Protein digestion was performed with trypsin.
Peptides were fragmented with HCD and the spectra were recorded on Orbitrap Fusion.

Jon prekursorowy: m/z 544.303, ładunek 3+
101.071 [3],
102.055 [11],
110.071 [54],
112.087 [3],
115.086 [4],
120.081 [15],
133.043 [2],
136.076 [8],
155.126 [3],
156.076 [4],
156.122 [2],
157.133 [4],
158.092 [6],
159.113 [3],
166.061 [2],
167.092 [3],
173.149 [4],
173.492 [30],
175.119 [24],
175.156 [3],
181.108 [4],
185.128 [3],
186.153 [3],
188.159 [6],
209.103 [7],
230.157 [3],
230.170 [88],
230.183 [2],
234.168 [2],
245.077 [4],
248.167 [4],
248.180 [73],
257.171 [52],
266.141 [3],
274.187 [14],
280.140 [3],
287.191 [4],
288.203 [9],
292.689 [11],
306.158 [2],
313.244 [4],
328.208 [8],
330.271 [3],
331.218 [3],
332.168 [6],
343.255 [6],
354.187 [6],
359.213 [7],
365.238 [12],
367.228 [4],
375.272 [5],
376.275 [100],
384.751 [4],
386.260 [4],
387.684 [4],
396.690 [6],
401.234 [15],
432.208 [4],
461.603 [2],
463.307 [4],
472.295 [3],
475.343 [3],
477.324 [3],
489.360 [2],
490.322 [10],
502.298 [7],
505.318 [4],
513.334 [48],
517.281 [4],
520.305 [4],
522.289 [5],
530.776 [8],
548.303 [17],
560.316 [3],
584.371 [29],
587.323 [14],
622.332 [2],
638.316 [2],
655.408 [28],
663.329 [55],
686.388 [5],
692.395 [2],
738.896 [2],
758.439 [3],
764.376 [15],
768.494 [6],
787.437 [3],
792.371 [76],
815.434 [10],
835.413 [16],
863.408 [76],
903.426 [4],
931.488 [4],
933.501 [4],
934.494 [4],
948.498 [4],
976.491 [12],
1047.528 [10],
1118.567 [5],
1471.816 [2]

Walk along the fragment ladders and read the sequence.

The precursor m/z of 544.303 at charge 3+ translates to a neutral mass of 1629.887 Da.

y ladder, starting at 19.018 for water plus a proton, read from the C-terminus:
y1 376.275: +357.257 = K(+229.16)
y2 513.334: +137.059 = H
y3 584.371: +71.037 = A
y4 655.408: +71.037 = A
y5 768.494: +113.086 = L/I
From the end of the y ladder to the whole peptide (MH+): 862.40 = an unread stretch

b ions, from the N-terminus, starting at a proton (1.007):
b1 287.191: +286.184 = G with the terminal +229.16
b2 401.234: +114.043 = N
b3 548.303: +147.069 = F
b4 663.329: +115.026 = D
b5 792.371: +129.042 = E
b6 863.408: +71.037 = A
b7 976.491: +113.083 = L/I
b8 1047.528: +71.037 = A
b9 1118.567: +71.039 = A
From the last b ion up to MH+ less water: 494.32 = perhaps H + K(+229.16) (order unknown)

It matches (tmt)-GNFDEALAAHK(tmt), which is 1629.888 Da by calculation. The ladders do not distinguish L from I.

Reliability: near certain, 99%
Fragment matches: 102.055 is E immonium, 110.071 is H immonium, 120.081 is F immonium, 157.133 is internal AL-CO, 181.108 is internal AH-CO, 185.128 is internal AL, 209.103 is internal AH, 230.170 is tag ion, 245.077 is internal DE, 257.171 is y(2)^2, 280.140 is internal AAH, 287.191 is b(1), 292.689 is y(3)^2, 328.208 is y(4)^2, 376.275 is y(1), 384.751 is y(5)^2, 401.234 is b(2), 513.334 is y(2), 520.305 is a(3), 548.303 is b(3), 584.371 is y(3), 655.408 is y(4), 663.329 is b(4), 764.376 is a(5), 768.494 is y(5), 792.371 is b(5), 835.413 is a(6), 863.408 is b(6), 948.498 is a(7), 976.491 is b(7), 1047.528 is b(8), 1118.567 is b(9)